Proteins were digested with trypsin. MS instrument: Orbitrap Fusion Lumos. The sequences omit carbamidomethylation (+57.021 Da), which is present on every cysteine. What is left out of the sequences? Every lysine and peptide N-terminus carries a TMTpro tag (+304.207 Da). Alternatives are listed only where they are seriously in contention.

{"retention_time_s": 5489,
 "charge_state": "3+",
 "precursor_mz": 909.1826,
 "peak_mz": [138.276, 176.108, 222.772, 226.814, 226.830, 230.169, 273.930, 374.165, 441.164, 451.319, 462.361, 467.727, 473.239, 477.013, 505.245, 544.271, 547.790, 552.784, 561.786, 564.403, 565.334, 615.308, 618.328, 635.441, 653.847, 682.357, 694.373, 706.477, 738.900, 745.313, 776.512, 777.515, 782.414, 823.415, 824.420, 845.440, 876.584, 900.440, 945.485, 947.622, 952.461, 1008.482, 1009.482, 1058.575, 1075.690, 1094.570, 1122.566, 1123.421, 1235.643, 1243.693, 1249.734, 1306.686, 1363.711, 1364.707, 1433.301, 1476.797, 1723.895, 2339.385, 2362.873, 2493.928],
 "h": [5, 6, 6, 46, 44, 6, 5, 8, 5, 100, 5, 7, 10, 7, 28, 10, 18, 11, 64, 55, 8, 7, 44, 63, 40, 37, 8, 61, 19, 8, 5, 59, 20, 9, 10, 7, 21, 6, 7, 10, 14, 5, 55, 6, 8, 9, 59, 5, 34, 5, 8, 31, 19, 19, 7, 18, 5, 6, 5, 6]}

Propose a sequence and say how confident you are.
* LM(ox)EEEGILAGISSGAAVAAALK, probability 99%

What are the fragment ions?
y1 = 451.319 | y2 = 564.403 | y3 = 635.441 | y4 = 706.477 | y5 = 777.515 | y6 = 876.584 | y7 = 947.622 | y11 = 1249.734 | b2 = 565.334 | b3 = 694.373 | b4 = 823.415 | b5 = 952.461 | b6 = 1009.482 | b7 = 1122.566 | b8 = 1235.643 | b9 = 1306.686 | b10 = 1363.711 | b11 = 1476.797 | b6-CH4SO = 945.485 | b7-CH4SO = 1058.575 | a7 = 1094.570 | b4 M+1 = 824.420 | b10 M+1 = 1364.707

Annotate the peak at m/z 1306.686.
That peak, m/z 1306.686, is b9: the first 9 residues (LMEEEGILA), charge 1+.